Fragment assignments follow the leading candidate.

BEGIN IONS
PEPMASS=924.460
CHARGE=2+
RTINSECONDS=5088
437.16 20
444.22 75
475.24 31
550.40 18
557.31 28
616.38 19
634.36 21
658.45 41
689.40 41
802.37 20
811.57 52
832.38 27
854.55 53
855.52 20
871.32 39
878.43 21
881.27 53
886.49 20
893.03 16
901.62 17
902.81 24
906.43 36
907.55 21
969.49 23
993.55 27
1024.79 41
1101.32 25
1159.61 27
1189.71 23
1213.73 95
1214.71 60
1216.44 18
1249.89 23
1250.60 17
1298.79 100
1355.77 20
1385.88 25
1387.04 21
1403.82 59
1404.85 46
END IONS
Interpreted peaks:
444.22  y4+
557.31  y5+ +L
658.45  y6+ +T
854.55  y8+ +PV
969.49  y9+ +D
1213.73  y11+ +PF
634.36  b7+
878.43  b9+ +PF
993.55  b10+ +D
1189.71  b12+ +PV
1403.82  b14+ +TL
616.38  b7-H2O+
1385.88  b14-H2O+
855.52  y8+ isotope
1214.71  y11+ isotope
1387.04  b14-H2O+ isotope
1404.85  b14+ isotope
ID: AIFASGSPFDPVTLPDGR selected as M+1, low, 40%
Neutral mass: 1846.905 Da (M+1 peak)

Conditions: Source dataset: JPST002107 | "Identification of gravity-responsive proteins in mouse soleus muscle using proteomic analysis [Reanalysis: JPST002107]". The biological material was derived from Mus musculus. Conditions of this sample: strain: C57BL/6J; material: soleus muscle; treatment: hypergravity. Digested with trypsin. Data acquired on LTQ Orbitrap Elite. Low-resolution MS/MS; allow 0.5 m/z on fragment masses.